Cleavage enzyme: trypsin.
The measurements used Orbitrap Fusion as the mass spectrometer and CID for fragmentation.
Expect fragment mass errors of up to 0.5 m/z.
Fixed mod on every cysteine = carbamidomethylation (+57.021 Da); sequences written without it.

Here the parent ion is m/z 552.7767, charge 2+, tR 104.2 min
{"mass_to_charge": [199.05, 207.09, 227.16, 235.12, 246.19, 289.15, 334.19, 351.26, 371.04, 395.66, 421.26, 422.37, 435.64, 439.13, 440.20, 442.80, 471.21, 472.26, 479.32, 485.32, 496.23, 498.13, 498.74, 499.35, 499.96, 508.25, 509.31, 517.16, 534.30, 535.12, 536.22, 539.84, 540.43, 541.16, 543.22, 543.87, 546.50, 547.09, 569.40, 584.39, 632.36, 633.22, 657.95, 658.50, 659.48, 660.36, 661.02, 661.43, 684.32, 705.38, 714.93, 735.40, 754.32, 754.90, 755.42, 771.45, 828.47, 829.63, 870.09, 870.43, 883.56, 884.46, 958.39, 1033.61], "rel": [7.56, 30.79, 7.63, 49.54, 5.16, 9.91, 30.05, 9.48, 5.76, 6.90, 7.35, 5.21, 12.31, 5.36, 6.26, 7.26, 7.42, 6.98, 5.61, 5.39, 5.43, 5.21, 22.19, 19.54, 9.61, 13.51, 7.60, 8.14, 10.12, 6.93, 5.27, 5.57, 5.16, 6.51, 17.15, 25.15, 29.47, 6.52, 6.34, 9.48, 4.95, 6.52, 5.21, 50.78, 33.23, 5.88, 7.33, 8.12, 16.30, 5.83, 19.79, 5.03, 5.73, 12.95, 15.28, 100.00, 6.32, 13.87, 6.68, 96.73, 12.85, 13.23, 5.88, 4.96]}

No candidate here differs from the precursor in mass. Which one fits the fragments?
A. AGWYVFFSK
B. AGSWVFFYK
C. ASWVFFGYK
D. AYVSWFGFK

Choose D, AYVSWFGFK. Number of matched b and y ions: 4 for A, 3 for B, 4 for C and 13 for D.

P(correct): 99%
Fragment annotation: 207.09 a2, 235.12 b2, 334.19 b3, 351.26 y3, 421.26 b4, 508.25 y8-H2O++, 543.87 parent-H2O++, 684.32 y5, 771.45 y6, 870.43 y7, 958.39 b8, 1033.61 y8